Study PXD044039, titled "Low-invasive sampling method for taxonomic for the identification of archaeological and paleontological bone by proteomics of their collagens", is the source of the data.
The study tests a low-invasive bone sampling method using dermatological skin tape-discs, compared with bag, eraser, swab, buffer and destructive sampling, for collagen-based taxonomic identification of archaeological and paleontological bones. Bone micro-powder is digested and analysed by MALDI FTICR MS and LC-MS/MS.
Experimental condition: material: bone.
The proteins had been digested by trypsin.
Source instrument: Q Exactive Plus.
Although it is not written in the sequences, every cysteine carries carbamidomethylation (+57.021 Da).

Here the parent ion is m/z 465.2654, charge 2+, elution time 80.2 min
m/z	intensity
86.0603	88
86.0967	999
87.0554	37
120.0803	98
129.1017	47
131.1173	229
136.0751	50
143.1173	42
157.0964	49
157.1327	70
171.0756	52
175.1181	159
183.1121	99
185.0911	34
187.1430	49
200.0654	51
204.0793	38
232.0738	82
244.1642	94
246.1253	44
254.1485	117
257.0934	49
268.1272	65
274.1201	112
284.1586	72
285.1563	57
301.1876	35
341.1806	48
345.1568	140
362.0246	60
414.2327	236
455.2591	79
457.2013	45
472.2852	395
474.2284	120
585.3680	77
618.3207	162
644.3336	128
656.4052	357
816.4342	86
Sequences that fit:
- LCAIPSLR: 99%
Modifications: only the fixed ones
Precursor error: -0.2 ppm
Bonds covered: 5 of 7
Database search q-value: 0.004
Order not shown by the fragments: P5-L7
Peak assignments:
175.1181  y1
472.2852  y4
585.3680  y5
656.4052  y6
816.4342  y7
274.1201  b2
345.1568  b3
455.2591  y4-NH3
246.1253  a2
157.0964  internal PS-CO
185.0911  internal PS
204.0793  internal CA-CO
232.0738  internal CA
86.0967  Imm-L/I